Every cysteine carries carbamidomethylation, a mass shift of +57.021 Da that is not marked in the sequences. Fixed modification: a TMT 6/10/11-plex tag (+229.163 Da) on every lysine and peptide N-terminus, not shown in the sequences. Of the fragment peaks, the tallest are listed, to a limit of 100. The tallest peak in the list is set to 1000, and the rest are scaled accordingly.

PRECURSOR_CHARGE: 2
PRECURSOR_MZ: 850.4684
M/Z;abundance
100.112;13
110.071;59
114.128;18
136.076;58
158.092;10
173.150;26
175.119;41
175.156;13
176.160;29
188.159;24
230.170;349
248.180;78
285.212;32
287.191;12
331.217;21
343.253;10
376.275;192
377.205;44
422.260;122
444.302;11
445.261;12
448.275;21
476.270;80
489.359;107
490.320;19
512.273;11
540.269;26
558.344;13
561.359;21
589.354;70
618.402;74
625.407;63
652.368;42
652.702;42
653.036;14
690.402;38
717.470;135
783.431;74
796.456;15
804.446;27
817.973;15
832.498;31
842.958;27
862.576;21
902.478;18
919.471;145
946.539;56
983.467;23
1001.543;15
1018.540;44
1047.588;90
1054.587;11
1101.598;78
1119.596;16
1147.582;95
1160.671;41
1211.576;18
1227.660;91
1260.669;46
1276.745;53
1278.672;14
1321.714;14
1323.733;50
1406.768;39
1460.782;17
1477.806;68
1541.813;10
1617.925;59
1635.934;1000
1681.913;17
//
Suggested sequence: M[Oxidation]YLTNDVEIK
Certainty: 99%
Molecular formula: C70[13C]8H128N14[15N]2O23S
Monoisotopic mass: 1698.9268 Da
Cleavages seen: 9 of 9
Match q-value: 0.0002
Measured neutral mass: 1698.922 Da
Order not shown by the fragments: none
Labelled peaks: 376.28 is y1, 489.36 is y2, 618.40 is y3, 717.47 is y4, 832.50 is y5, 946.54 is y6, 1047.59 is y7, 1160.67 is y8, 1323.73 is y9, 377.21 is b1, 540.27 is b2, 983.47 is b6, 1211.58 is b8, 476.27 is b2-CH4SO, 589.35 is b3-CH4SO, 690.40 is b4-CH4SO, 804.45 is b5-CH4SO, 919.47 is b6-CH4SO, 1018.54 is b7-CH4SO, 1147.58 is b8-CH4SO, 1260.67 is b9-CH4SO, 512.27 is a2, 136.08 is Y immonium, 230.17 is tag ion

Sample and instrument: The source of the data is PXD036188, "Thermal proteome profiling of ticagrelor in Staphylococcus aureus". The sample comes from Staphylococcus aureus. Sample conditions: tmt mix: ticagrelor doses and temperatures (2D thermal proteome profiling). The enzyme used for digestion was trypsin. MS used: Q Exactive.